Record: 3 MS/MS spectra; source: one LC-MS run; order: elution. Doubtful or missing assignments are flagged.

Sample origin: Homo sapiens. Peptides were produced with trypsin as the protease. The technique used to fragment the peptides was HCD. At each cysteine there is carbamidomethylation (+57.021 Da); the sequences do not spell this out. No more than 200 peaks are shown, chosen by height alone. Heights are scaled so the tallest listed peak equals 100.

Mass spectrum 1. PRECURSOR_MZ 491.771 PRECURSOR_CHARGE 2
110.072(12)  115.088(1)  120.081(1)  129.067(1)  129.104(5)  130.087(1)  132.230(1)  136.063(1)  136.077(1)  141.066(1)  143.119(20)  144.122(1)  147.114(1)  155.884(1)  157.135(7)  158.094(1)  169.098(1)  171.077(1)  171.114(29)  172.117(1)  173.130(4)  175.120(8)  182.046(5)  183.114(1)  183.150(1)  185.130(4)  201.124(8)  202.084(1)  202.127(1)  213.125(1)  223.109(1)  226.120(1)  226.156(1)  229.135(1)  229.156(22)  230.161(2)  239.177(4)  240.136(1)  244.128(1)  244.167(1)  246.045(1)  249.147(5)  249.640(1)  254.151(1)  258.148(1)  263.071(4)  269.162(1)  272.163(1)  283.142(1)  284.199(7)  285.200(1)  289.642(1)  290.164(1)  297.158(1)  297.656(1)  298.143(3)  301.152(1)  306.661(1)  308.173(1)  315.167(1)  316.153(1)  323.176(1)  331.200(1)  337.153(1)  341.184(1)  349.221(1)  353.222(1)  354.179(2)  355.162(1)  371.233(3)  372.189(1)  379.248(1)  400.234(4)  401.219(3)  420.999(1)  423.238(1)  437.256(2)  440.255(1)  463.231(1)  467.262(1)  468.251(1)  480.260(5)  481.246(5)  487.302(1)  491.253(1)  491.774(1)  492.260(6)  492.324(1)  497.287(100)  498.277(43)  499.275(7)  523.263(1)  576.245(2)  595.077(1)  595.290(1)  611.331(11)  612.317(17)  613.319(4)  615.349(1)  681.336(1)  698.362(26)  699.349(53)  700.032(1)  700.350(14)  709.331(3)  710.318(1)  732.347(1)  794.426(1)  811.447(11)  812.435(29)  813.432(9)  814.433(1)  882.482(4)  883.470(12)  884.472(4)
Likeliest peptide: VAISN[+0.9840]PPQR
Posterior probability: 65%
Also possible: VAISNPPQ[+0.9840]R, 35%
Localization is not certain.
Taxon: Homo sapiens; Precursor neutral mass: 981.527 Da
Fragment ions (top candidate):
- a2, 143.119
- a2 13C, 144.122
- int(AI-CO), 157.135
- y1-NH3, 158.094
- b2, 171.114
- b2 13C, 172.117
- int(IS-CO), 173.130
- y1, 175.120
- int(IS-H2O), 183.114
- int(AI), 185.130
- int(IS), 201.124
- int(IS) 13C, 202.127
- int(PQ), 226.120
- y4 2+, 249.147
- int(AIS-H2O), 254.151
- int(AIS), 272.163
- b3, 284.199
- b3 13C, 285.200
- int(ISN[+0.9840]-H2O), 298.143
- y5 2+, 306.661
- int(ISN[+0.9840]), 316.153
- int(PPQ), 323.176
- b4-H2O, 353.222
- b4, 371.233
- y3, 400.234
- b5-H2O, 468.251
- y4-NH3, 480.260
- parent 2+, 491.774
- y4, 497.287
- y5-NH3, 595.290
- y5, 612.317
- y5 13C, 613.319
- y6-H2O, 681.336
- y6, 699.349
- y6 13C, 700.350
- y7-H2O, 794.426
- y7, 812.435
- y7 13C, 813.432
- y7 13C2, 814.433
- y8, 883.470
- y8 13C, 884.472

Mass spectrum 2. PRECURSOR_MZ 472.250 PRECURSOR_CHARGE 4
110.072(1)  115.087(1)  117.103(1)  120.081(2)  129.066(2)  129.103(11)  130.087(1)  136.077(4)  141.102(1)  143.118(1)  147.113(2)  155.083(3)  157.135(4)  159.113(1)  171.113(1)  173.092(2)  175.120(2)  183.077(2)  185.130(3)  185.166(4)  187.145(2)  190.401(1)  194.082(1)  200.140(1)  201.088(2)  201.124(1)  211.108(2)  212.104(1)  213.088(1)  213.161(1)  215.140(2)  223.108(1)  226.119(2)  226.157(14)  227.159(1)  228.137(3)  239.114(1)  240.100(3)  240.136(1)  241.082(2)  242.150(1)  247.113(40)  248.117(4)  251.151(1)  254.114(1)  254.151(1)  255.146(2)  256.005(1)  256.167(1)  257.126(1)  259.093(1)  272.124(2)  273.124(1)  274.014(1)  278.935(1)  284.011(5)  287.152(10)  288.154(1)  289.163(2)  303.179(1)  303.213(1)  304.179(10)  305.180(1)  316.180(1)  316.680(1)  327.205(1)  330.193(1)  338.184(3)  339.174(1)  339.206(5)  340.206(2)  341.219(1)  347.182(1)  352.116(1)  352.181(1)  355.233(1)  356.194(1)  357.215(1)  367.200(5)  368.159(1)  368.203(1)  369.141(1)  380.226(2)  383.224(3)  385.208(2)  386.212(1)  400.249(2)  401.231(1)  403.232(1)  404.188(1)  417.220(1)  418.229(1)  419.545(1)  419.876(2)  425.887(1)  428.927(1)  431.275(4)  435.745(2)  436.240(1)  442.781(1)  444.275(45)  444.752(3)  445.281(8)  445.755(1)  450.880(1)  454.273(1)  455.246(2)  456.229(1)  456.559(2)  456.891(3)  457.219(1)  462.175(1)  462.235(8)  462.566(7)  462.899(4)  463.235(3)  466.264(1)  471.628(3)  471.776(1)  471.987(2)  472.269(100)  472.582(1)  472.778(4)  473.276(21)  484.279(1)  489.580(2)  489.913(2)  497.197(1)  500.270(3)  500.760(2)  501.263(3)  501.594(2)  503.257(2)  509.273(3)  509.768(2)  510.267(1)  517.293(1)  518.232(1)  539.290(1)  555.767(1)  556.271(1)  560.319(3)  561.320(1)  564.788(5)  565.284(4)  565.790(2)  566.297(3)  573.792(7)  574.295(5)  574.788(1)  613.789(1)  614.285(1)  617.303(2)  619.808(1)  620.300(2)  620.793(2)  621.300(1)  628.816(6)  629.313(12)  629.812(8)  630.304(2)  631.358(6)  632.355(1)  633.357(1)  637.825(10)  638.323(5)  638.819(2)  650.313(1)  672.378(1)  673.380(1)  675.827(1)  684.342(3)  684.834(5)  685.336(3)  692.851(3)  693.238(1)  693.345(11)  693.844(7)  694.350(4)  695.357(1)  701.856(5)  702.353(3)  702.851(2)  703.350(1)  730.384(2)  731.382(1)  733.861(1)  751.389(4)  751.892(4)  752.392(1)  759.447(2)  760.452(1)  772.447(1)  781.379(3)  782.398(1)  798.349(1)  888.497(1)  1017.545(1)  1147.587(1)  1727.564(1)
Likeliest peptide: EAALVQQEEEKAEQRK
Posterior probability: 99%
Also possible: none
Taxon: Homo sapiens; Precursor neutral mass: 1884.971 Da; Order not shown by the fragments: E1-A2
Fragment ions:
- y1-H2O, 129.103
- y1-NH3, 130.087
- y1, 147.113
- a2, 173.092
- b2-H2O, 183.077
- b2, 201.088
- b3-H2O, 254.114
- int(AAL), 256.167
- b3, 272.124
- y2, 303.213
- y5 2+, 316.180
- y5 2+ 13C, 316.680
- int(LVQ), 341.219
- int(VQQ), 356.194
- a4, 357.215
- b4-H2O, 367.200
- b4-H2O 13C, 368.203
- y6 2+, 380.226
- b4, 385.208
- b4 13C, 386.212
- y3, 431.275
- y7-H2O 2+, 435.745
- y7-NH3 2+, 436.240
- y7 2+, 444.752
- b5-H2O, 466.264
- b5, 484.279
- y8-H2O 2+, 500.270
- y8-NH3 2+, 500.760
- y12 3+, 501.263
- y12 3+ 13C, 501.594
- y8 2+, 509.273
- y4, 560.319
- y4 13C, 561.320
- y9-H2O 2+, 564.788
- y9-H2O 2+ 13C, 565.284
- y9-H2O 2+ 13C2, 565.790
- y9 2+, 573.792
- y9 2+ 13C, 574.295
- b11-NH3 2+, 619.808
- y10-H2O 2+, 628.816
- y10-NH3 2+, 629.313
- y10-NH3 2+ 13C, 629.812
- y5, 631.358
- y10 2+, 637.825
- y10 2+ 13C, 638.323
- y11-H2O 2+, 692.851
- y11-NH3 2+, 693.345
- y11-NH3 2+ 13C, 693.844
- y11-NH3 2+ 13C2, 694.350
- y11 2+, 701.856
- y11 2+ 13C, 702.353
- y11 2+ 13C2, 702.851
- y11 2+ 13C3, 703.350
- y12 2+, 751.389
- y12 2+ 13C, 751.892
- y12 2+ 13C2, 752.392
- y6, 759.447
- y6 13C, 760.452
- y7, 888.497
- y8, 1017.545

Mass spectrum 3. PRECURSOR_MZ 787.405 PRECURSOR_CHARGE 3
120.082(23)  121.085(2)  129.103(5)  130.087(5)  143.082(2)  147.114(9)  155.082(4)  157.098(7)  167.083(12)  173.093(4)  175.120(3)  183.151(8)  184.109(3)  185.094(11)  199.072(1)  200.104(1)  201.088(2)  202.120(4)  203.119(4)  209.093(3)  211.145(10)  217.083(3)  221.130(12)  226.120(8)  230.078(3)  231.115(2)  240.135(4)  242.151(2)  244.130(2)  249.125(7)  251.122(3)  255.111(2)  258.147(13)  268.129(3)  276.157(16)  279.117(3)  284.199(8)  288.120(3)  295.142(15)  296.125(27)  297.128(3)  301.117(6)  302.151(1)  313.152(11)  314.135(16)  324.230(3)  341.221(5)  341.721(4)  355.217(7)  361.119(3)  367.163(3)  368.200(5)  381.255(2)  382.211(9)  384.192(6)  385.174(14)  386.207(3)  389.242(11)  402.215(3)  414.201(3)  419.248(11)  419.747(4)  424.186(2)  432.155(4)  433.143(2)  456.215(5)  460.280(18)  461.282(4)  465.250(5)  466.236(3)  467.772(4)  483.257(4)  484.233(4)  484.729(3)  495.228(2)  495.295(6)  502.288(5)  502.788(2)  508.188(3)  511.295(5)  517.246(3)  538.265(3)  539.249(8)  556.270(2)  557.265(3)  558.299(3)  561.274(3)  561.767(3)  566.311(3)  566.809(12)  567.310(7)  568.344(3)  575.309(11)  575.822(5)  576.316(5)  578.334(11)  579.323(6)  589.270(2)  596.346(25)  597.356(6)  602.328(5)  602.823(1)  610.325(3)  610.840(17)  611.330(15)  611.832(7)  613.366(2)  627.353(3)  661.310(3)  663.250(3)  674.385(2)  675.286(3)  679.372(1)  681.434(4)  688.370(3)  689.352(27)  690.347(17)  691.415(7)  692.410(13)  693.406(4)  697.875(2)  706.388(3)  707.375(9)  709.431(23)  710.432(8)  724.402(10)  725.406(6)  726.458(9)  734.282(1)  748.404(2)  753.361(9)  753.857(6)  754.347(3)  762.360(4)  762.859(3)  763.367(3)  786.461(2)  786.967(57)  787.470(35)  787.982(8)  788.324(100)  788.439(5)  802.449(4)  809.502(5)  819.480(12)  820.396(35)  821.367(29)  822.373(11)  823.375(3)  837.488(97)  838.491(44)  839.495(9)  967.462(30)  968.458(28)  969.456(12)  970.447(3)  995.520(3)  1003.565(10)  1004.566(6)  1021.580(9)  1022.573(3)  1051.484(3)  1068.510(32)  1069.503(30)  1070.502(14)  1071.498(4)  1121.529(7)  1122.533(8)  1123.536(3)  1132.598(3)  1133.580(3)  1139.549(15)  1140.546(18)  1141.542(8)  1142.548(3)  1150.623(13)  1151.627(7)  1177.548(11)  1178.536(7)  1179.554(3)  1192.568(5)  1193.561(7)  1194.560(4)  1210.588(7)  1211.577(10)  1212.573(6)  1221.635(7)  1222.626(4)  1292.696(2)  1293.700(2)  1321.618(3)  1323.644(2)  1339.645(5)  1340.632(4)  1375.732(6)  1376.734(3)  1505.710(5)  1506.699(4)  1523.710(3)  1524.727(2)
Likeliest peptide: LPIGNTIQPSQ[+0.9840]AATFMNDAIEK
Posterior probability: 95%
Also possible: PLIGNTIQPSQ[+0.9840]AATFMNDAIEK, 5%
Two adjacent residues could be the other way round.
Taxon: Homo sapiens; Precursor neutral mass: 2359.193 Da; Order not shown by the fragments: L1-P2, P9-S10
Fragment ions (top candidate):
- Imm-F, 120.082
- Imm-F 13C, 121.085
- y1-H2O, 129.103
- y1-NH3, 130.087
- int(AA), 143.082
- y1, 147.114
- int(AT-H2O), 155.082
- int(PS-CO), 157.098
- int(PS-H2O), 167.083
- int(AT), 173.093
- a2, 183.151
- int(PS), 185.094
- int(SQ[+0.9840]-H2O), 199.072
- int(Q[+0.9840]A), 201.088
- b2, 211.145
- int(SQ[+0.9840]), 217.083
- int(TF-CO), 221.130
- int(QP), 226.120
- int(ND), 230.078
- int(TF-H2O), 231.115
- int(IQ), 242.151
- int(AAT), 244.130
- int(TF), 249.125
- int(FM-CO), 251.122
- y2-H2O, 258.147
- y2, 276.157
- int(FM), 279.117
- int(SQ[+0.9840]A), 288.120
- int(QPS-H2O), 295.142
- int(PSQ[+0.9840]-H2O), 296.125
- int(PSQ[+0.9840]-H2O) 13C, 297.128
- int(NDA), 301.117
- int(QPS), 313.152
- int(PSQ[+0.9840]), 314.135
- b3, 324.230
- int(MND), 361.119
- b4, 381.255
- int(PIGN), 382.211
- int(PSQ[+0.9840]A), 385.174
- int(IGNT), 386.207
- y3, 389.242
- int(NDAI), 414.201
- int(MNDA), 432.155
- int(PSQ[+0.9840]AA), 456.215
- y4, 460.280
- y4 13C, 461.282
- int(PIGNT), 483.257
- y8 2+, 484.233
- b5, 495.295
- int(FMND), 508.188
- y10-H2O 2+, 561.274
- y10-NH3 2+, 561.767
- y5, 575.309
- y5 13C, 576.316
- b6-H2O, 578.334
- b6-NH3, 579.323
- b6, 596.346
- y12-H2O 2+, 661.310
- a7, 681.434
- y6, 689.352
- b7-H2O, 691.415
- b7-NH3, 692.410
- b7, 709.431
- b7 13C, 710.432
- y14-H2O 2+, 753.361
- y14-H2O 2+ 13C, 753.857
- y14 2+, 762.360
- y14 2+ 13C, 762.859
- y14 2+ 13C2, 763.367
- b8-H2O, 819.480
- y7, 820.396
- b8, 837.488
- b8 13C, 838.491
- b8 13C2, 839.495
- y8, 967.462
- y8 13C, 968.458
- y8 13C2, 969.456
- b10-H2O, 1003.565
- b10-H2O 13C, 1004.566
- b10, 1021.580
- y9-NH3, 1051.484
- y9, 1068.510
- y10-H2O, 1121.529
- y10-NH3, 1122.533
- y10-NH3 13C, 1123.536
- b11-H2O, 1132.598
- b11-NH3, 1133.580
- y10, 1139.549
- y10 13C, 1140.546
- y10 13C2, 1141.542
- y10 13C3, 1142.548
- b11, 1150.623
- b11 13C, 1151.627
- y11-H2O, 1192.568
- y11-NH3, 1193.561
- y11-NH3 13C, 1194.560
- y11, 1210.588
- b13, 1292.696
- b13 13C, 1293.700
- y12-H2O, 1321.618
- y12, 1339.645
- b14-H2O, 1375.732
- b14-H2O 13C, 1376.734
- y14-H2O, 1505.710
- y14, 1523.710
- y14 13C, 1524.727